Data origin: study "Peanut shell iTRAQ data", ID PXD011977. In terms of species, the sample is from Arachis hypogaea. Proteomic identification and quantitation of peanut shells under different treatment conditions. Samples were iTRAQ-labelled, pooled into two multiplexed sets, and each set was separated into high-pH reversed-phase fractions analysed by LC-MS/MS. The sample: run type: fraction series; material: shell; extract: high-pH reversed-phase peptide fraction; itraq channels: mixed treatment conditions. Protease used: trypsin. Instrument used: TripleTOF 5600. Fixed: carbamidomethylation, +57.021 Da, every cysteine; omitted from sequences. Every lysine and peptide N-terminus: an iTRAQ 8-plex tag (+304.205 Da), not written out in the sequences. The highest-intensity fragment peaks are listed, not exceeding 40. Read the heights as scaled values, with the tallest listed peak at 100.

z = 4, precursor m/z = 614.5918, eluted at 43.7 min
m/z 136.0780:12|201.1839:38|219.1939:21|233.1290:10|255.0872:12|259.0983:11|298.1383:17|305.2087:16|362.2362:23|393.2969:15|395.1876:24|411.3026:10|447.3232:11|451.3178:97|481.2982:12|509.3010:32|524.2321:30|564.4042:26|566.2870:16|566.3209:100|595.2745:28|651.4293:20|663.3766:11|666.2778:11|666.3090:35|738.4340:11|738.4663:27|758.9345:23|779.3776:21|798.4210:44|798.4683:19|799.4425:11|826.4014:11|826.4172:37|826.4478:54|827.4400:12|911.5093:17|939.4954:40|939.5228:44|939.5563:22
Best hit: GFGPYLPPAEEAAISSLK
P(correct): 99%
Other contenders: none in contention
PTMs: only the fixed ones
Elemental formula: C100[13C]14H179N25[15N]2O32
Bonds covered: 10 of 17
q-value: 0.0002
Observed mass: 2454.338 Da
Residues the ladder does not order: P7-I14
Labelled peaks: 136.08 imm(Y); 298.14 PAE internal; 362.24 b1; 451.32 y1; 481.30 a2; 509.30 b2; 524.23 PPAEE internal; 564.40 y2; 566.32 b3; 595.27 PPAEEA internal; 651.43 y3; 663.38 b4; 738.47 y4; 758.93 y12 2+; 826.45 b5; 939.52 b6